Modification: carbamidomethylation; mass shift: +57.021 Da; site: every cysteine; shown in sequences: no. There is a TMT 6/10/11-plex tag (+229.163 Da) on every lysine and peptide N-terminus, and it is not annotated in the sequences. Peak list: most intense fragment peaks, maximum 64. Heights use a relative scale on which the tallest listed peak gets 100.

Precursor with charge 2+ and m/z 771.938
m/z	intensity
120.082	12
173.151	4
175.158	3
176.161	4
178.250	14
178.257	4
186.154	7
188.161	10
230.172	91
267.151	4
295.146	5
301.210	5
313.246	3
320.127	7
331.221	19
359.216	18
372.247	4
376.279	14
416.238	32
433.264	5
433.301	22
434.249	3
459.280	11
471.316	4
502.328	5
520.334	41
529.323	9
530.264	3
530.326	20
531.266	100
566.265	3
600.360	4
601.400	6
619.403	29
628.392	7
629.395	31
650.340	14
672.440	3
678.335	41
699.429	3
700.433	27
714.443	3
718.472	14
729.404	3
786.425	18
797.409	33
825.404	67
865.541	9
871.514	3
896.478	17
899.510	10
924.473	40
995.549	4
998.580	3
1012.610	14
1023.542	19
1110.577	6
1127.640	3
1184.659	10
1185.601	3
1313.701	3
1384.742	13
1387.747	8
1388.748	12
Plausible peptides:
* EGDFFVVSGK: high, 99%
Modifications: only the fixed ones | Chemical formula: C66[13C]8H113N13[15N]2O20 | Monoisotopic mass: 1541.8495 Da | Species: Desulfitobacterium hafniense | Precursor neutral mass: 1541.861 Da | Order not fixed by the main ion series: none
Explained peaks: 376.28 (y1 +K), 433.30 (y2 +G), 520.33 (y3 +S), 619.40 (y4 +V), 718.47 (y5 +V), 865.54 (y6 +F), 1012.61 (y7 +F), 1127.64 (y8 +D), 1184.66 (y9 +G), 359.22 (b1 +E), 416.24 (b2 +G), 531.27 (b3 +D), 678.34 (b4 +F), 825.40 (b5 +F), 924.47 (b6 +V), 1023.54 (b7 +V), 1110.58 (b8 +S), 502.33 (y3-H2O), 331.22 (a1), 650.34 (a4), 797.41 (a5), 896.48 (a6), 995.55 (a7), 267.15 (internal FF-CO), 295.15 (internal FF), 320.13 (internal GDF), 120.08 (Imm-F), 230.17 (whole tag)

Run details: Species of origin: Desulfitobacterium hafniense DCB-2. The proteins underwent trypsin digestion. Setup: Orbitrap Fusion Lumos, HCD.